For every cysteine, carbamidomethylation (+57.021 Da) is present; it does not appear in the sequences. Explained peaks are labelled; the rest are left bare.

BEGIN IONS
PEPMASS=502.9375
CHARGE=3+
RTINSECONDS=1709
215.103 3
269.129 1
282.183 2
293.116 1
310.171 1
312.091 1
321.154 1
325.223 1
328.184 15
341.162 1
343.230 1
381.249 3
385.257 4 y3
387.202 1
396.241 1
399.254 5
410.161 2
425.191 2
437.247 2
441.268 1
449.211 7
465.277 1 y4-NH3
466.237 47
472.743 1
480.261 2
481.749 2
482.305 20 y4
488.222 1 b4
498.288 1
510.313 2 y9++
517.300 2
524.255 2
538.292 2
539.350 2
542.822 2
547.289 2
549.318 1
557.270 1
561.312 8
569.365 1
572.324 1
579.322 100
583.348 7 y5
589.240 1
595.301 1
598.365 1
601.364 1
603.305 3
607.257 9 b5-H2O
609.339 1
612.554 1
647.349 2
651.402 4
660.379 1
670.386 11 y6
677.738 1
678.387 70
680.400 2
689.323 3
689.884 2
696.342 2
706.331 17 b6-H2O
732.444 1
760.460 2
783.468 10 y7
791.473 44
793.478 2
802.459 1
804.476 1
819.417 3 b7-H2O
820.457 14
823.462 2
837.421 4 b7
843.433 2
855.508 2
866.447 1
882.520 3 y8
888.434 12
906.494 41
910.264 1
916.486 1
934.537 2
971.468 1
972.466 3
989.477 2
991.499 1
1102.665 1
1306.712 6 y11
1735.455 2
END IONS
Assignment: EAWTHVISTPPLR
Confidence: confident, 99%
Competing matches: n/a
Modifications: none
Mass error: -5.6 ppm
Intensity explained: 17%
Bond coverage: 8 of 12
From protein: PhoD-like phosphatase metallophosphatase domain-containing protein (PDIGIT_LOCUS3056, A0A9W4U6P3)
Probably co-isolated: VDLVIGAYR (2+), giving b2 215.103, b3 328.184, y4 466.237, y5 579.322, y6 678.387, y7 791.473, y8 906.494

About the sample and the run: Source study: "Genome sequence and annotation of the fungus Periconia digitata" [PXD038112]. This one is from Periconia digitata. The sample: strain: Y3 (CNCM I-4278); material: mycelium. For digestion, trypsin was used. The mass spectrometer used for acquisition was timsTOF Pro.